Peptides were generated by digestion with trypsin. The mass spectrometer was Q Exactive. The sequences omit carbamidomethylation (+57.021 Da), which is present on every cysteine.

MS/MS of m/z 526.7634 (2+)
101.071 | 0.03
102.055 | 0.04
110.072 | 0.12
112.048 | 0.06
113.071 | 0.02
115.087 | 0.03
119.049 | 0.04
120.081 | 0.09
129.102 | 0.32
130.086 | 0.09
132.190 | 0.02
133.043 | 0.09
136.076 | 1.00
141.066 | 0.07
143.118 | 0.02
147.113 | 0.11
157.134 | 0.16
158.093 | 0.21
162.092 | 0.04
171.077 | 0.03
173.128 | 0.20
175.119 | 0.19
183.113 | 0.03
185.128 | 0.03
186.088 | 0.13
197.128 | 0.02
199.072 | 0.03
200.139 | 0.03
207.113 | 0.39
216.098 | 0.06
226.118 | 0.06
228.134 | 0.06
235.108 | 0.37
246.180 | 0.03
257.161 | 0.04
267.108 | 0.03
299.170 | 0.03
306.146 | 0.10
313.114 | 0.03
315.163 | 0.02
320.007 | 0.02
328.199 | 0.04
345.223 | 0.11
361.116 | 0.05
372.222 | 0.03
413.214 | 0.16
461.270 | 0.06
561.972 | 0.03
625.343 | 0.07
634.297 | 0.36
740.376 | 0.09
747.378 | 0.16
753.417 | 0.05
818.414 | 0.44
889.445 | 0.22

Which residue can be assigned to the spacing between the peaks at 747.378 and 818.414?
Peak-to-peak difference 71.036; matches alanine (A), residue mass 71.037.

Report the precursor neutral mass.
1051.512 Da, where the mass equals 2 times (m/z − 1.00728).

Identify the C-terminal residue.
Arginine, symbol R.

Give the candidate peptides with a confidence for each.
YAALCEAVR
P(correct): 99%

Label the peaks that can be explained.
* 102.06 = immonium E
* 133.04 = immonium C(cam)
* 136.08 = immonium Y
* 157.13 = internal AL-CO
* 158.09 = y1-NH3
* 175.12 = y1
* 185.13 = internal AL
* 207.11 = a2
* 235.11 = b2
* 257.16 = y2-NH3
* 306.15 = b3
* 328.20 = y3-NH3
* 345.22 = y3
* 361.12 = internal CEA
* 634.30 = y5
* 747.38 = y6
* 818.41 = y7
* 889.45 = y8

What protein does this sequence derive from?
CRISPR-associated endonuclease Cas9 (csn1, S6A330, Treponema pedis), residues 929 to 937.

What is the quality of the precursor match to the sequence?
Calc. m/z 526.7633, error +0.2 ppm.

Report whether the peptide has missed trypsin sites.
None were missed.

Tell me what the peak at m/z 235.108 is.
You are looking at b2 at m/z 235.108, which corresponds to the first 2 residues (YA), charge 1+.